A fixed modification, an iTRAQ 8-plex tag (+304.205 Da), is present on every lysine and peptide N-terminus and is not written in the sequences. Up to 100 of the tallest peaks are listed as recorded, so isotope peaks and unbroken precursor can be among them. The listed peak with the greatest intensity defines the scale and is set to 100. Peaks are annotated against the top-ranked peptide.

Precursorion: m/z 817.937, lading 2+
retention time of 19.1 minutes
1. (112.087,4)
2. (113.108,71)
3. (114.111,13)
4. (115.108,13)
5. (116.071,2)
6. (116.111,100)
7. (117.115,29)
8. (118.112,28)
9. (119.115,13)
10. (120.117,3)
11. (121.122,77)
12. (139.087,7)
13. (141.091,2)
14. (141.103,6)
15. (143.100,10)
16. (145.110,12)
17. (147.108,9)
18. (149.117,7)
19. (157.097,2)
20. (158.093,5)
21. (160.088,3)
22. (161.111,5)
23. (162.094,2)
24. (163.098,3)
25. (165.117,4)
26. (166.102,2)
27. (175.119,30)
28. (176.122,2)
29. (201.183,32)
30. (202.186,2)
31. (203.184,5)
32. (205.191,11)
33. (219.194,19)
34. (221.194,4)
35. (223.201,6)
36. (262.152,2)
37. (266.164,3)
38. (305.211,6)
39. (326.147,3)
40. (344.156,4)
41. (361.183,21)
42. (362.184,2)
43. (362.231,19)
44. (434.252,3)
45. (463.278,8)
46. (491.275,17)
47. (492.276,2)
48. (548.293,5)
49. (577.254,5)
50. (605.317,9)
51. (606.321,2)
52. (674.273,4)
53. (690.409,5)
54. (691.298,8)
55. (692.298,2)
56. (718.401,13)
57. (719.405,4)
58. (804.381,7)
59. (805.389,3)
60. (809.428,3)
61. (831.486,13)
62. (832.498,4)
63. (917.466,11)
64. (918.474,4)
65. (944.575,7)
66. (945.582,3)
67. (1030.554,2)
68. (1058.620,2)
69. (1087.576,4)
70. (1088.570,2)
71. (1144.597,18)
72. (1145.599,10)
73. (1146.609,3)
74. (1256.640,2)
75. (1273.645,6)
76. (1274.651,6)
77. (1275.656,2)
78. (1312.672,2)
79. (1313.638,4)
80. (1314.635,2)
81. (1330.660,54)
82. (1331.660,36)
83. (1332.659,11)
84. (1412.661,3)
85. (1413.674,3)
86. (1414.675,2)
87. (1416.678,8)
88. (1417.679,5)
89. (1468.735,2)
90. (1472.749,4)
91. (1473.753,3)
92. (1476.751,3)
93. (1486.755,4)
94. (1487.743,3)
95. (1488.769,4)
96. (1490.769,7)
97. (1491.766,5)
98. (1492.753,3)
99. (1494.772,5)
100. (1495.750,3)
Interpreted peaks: 112.087 -> immonium R-NH3 | 113.108 -> tag reporter | 114.111 -> tag reporter | 115.108 -> tag reporter | 116.111 -> tag reporter | 117.115 -> tag reporter | 118.112 -> tag reporter | 119.115 -> tag reporter | 120.117 -> tag reporter | 121.122 -> tag reporter | 158.093 -> y1-NH3 | 175.119 -> y1 | 176.122 -> y1+i | 305.211 -> whole tag | 344.156 -> y3-NH3 | 361.183 -> y3 | 362.184 -> y3+i | 362.231 -> b1 | 463.278 -> a2 | 491.275 -> b2 | 492.276 -> b2+i | 548.293 -> b3 | 577.254 -> y5 | 605.317 -> b4 | 606.321 -> b4+i | 674.273 -> y6-NH3 | 690.409 -> a5 | 691.298 -> y6 | 692.298 -> y6+i | 718.401 -> b5 | 719.405 -> b5+i | 804.381 -> y7 | 805.389 -> y7+i | 809.428 -> prec-NH3(2+) | 831.486 -> b6 | 917.466 -> y8 | 918.474 -> y8+i | 944.575 -> b7 | 945.582 -> b7+i | 1030.554 -> y9 | 1058.620 -> b8 | 1087.576 -> y10 | 1144.597 -> y11 | 1145.599 -> y11+i | 1146.609 -> y11+2i | 1273.645 -> y12 | 1274.651 -> y12+i | 1275.656 -> y12+2i
Match: GEGGILINSEGER (99%)
Modifications: only the fixed ones
Molecular formula: C61[13C]7H115N20[15N]O25
Explained intensity: 64%
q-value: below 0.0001
Protein match: Succinate dehydrogenase [ubiquinone] flavoprotein subunit, mitochondrial (A0A3Q1G2I6)
Position in protein: 312-324
Protein's organism: Acanthochromis polyacanthus
Order not shown by the fragments: S9-E10, G11-E12

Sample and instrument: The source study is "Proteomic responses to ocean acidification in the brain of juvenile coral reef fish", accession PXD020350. Sample: Acanthochromis polyacanthus. Peptides were produced with trypsin as the protease. Data acquired on Q Exactive HF.